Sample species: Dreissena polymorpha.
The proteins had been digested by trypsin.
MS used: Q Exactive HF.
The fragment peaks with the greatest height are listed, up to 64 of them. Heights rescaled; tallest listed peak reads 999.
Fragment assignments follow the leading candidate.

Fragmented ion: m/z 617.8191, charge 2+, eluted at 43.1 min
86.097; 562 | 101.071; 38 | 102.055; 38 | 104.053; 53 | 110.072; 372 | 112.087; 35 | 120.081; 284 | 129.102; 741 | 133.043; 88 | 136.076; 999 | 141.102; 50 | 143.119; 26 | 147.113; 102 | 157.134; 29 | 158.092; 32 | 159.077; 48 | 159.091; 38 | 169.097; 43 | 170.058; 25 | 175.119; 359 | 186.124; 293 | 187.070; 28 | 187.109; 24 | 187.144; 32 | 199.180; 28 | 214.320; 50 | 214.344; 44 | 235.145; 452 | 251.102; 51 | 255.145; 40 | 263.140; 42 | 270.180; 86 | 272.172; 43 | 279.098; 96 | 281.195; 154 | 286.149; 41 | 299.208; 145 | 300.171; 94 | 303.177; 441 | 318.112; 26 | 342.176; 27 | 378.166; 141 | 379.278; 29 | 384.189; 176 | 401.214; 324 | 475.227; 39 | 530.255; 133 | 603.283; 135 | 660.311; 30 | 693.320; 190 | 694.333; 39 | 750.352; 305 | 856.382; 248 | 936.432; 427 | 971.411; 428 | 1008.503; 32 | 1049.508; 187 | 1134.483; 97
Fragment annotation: {"L/I immonium": 86.097, "Q immonium": 101.071, "R-NH3 immonium": 112.087, "F immonium": 120.081, "y1-NH3": 158.092, "W immonium": 159.091, "b2-NH3": 169.097, "y1": 175.119, "b2": 186.124, "b3-H2O": 281.195, "y2-NH3": 286.149, "b3": 299.208, "y2": 303.177, "y4": 475.227, "y5": 603.283, "y6": 750.352, "y7": 936.432, "y8": 1049.508}
Peptide: GKLWFQGDQR 99%
Modifications: none
Chemical formula: C56H83N17O15
Monoisotopic mass: 1233.6255 Da
Mass error: -1.5 ppm
Bond coverage: 7 of 9
Precursor neutral mass: 1233.624 Da
Order not shown by the fragments: G1-K2, G7-D8